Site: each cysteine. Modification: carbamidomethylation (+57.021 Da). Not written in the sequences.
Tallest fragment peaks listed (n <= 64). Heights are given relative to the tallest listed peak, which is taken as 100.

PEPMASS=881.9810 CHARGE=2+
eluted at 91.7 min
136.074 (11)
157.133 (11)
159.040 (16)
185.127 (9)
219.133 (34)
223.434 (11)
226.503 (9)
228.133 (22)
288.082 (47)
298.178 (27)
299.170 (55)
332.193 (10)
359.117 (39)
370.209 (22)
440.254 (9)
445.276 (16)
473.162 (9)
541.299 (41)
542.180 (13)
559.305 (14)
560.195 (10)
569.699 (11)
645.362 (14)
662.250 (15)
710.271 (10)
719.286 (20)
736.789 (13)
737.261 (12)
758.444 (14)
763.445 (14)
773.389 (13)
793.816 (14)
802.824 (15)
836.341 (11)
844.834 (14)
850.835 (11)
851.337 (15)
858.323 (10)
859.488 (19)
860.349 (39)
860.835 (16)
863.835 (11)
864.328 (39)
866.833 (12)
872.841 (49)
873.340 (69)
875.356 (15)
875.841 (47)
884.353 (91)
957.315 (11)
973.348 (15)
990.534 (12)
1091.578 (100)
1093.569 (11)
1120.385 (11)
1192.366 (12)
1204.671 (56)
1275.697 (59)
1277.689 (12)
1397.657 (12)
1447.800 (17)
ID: TTLTAAITMTLAELGGAK, almost certain, 99%
Elemental formula: C76H135N19O26S; Monoisotopic mass: 1761.9546 Da; Intensity explained: 34%; Source protein: Elongation factor Tu (tuf, P74227); Location: 26-43; Residues the ladder does not order: T1-L3, T4-A5, A12-E13, G15-K18
Fragment annotation:
| m/z | ion |
|---|---|
| 332.193 | y4 |
| 445.276 | y5 |
| 645.362 | y7 |
| 758.444 | y8 |
| 859.488 | y9 |
| 990.534 | y10 |
| 1091.578 | y11 |
| 1204.671 | y12 |
| 1275.697 | y13 |
| 1447.800 | y15 |
| 559.305 | b6 |
| 298.178 | b3-H2O |
| 541.299 | b6-H2O |
| 228.133 | internal LGG |
| 299.170 | internal LGGA |

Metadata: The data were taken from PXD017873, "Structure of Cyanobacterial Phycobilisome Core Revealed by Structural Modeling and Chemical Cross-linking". The origin of the sample is Synechocystis sp. PCC 6803 substr. GT-S. Phycobilisome core was cross-linked with BS3-H12/D12 (10-, 50- or 100-fold excess), quenched with Tris, desalted and acetone precipitated. It was reduced with TCEP, alkylated with iodoacetamide and digested with Lys-C and trypsin, then analysed by LC-MS/MS on a Q Exactive HF. Sample details: treatment: BS3 chemical cross-linking. Proteolysis: trypsin. The mass spectrometer used for acquisition was Q Exactive HF.